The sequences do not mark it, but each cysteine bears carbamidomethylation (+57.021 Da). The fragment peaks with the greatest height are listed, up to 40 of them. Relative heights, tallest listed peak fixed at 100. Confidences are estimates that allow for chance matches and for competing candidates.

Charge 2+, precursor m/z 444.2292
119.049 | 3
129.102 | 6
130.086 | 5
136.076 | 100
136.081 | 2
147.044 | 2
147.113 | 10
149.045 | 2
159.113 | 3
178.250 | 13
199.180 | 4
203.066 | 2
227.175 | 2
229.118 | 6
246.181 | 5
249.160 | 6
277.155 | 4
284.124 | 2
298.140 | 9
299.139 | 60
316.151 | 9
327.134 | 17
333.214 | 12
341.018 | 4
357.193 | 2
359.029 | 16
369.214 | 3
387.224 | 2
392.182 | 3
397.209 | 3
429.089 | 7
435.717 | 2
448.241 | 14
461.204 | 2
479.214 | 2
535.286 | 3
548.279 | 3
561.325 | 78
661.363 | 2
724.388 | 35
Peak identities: nothing assigned
Candidates: unidentified

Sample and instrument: The sample was obtained from Homo sapiens. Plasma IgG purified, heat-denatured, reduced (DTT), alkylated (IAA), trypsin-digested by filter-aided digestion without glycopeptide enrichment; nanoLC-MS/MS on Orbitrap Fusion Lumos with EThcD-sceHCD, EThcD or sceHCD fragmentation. Digestion protease: trypsin. Spectra were recorded on Orbitrap Fusion Lumos using HCD fragmentation.